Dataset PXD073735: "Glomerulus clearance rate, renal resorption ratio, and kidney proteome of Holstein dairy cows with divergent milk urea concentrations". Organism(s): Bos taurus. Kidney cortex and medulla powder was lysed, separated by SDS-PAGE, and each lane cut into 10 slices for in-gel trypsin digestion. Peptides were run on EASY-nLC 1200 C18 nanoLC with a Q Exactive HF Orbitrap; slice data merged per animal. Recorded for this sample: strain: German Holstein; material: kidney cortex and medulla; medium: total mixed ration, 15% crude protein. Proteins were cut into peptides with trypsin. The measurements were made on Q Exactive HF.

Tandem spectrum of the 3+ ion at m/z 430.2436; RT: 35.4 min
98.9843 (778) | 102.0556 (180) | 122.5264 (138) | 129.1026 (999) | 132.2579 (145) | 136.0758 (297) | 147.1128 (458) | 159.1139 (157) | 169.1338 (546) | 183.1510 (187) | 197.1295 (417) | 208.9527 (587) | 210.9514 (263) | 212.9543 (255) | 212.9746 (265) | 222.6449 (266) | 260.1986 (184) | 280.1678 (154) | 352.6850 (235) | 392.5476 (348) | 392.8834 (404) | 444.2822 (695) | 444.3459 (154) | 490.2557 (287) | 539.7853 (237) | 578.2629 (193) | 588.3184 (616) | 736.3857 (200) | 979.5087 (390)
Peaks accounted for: imm E (102.0556), y1-H2O (129.1026), imm Y (136.0758), y1 (147.1128), a2 (183.1510), y4^2 (222.6449), y2 (260.1986), y10^3 (392.5476), y10^3 M+1 (392.8834), y4 (444.2822), y8^2 (490.2557), y9^2 (539.7853), y10^2 (588.3184), y6 (736.3857), y8 (979.5087)
First choice: LPVKN[Deamidated]EYPSIK (confident)
Formula: C60H97N13O18
Calculated mass: 1287.7075 Da
Precursor mass error: +1.2 ppm
Explained intensity: 57%
Bond coverage: 7 of 10
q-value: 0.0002
Precursor neutral mass: 1287.709 Da
Stretches of unproven order: K4-N5, E6-Y7, P8-S9